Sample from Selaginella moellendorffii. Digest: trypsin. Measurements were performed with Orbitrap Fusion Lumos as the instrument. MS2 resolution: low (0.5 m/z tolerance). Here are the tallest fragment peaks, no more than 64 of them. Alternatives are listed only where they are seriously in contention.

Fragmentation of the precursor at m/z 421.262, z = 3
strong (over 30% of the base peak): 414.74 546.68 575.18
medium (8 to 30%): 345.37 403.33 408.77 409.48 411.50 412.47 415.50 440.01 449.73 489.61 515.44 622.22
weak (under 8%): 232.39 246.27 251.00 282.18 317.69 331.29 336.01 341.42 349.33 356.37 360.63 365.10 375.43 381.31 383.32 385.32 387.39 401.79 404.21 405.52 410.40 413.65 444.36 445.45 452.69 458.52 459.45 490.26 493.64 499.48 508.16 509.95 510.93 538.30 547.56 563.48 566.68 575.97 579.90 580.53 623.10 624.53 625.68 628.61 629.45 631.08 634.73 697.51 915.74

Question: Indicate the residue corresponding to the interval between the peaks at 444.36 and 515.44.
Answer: The residue matching the gap of 71.08 is alanine (A), residue mass 71.04.

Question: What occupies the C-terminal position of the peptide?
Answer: Arginine, i.e. R.

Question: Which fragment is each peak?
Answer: y3 +VGR = 331.29 | y4 +L = 444.36 | y5 +A = 515.44 | y8^2 +LHI = 440.01 | y9^2 +V = 489.61 | y10^2 +N = 546.68 | y11^2 +G = 575.18

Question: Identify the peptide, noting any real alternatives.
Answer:
#1 LGNVLHIALVGR, confident, 99%

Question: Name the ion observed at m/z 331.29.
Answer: That peak, m/z 331.29, is y3: the last 3 residues (VGR), charge 1+.

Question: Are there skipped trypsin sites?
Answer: There are none.

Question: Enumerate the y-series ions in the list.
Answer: y3, y4, y5, y8, y9, y10 and y11.

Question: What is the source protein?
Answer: Uncharacterized protein (SELMODRAFT_183371, D8SWL6), residues 1158 to 1169 (not unique: other genes encoding it, 2).